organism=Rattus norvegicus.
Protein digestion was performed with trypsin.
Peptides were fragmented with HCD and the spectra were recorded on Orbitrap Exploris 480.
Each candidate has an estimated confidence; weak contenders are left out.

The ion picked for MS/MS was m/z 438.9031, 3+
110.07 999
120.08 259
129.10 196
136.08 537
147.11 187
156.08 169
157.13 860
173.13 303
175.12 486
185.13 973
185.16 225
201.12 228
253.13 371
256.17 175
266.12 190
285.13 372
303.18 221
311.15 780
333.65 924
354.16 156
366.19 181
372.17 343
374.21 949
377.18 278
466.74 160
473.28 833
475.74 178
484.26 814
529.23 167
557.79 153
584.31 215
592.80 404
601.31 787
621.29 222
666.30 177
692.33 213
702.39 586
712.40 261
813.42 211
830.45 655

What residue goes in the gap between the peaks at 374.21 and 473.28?
The gap amounts to 99.07; the matching residue is valine (V) at residue mass 99.07.

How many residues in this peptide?
A total of 11 residues.

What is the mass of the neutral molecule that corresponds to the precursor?
With 1.00728 as the proton mass, (m/z − 1.00728) × 3 = 1313.687 Da.

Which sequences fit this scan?
LSFHQTQVAQR (0.99)

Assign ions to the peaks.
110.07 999 imm. H
120.08 259 imm. F
129.10 196 ?
136.08 537 ?
147.11 187 ?
156.08 169 ?
157.13 860 ?
173.13 303 a2
175.12 486 y1
185.13 973 ?
185.16 225 ?
201.12 228 b2
253.13 371 ?
256.17 175 ?
266.12 190 internal-HQ
285.13 372 internal-FH
303.18 221 y2
311.15 780 ?
333.65 924 ?
354.16 156 internal-SFH-18
366.19 181 ?
372.17 343 internal-SFH
374.21 949 y3
377.18 278 ?
466.74 160 ?
473.28 833 y4
475.74 178 y8-17^2
484.26 814 y8^2
529.23 167 ?
557.79 153 y9^2
584.31 215 y5-17
592.80 404 y10-17^2
601.31 787 y10^2
621.29 222 ?
666.30 177 ?
692.33 213 ?
702.39 586 y6
712.40 261 ?
813.42 211 y7-17
830.45 655 y7

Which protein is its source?
FAST kinase domain-containing protein 4 (Tbrg4, Q5M9G9), residues 303 to 313.

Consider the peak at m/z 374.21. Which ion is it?
Ion y3 is the peak at m/z 374.21: the last 3 residues (AQR), charge 1+.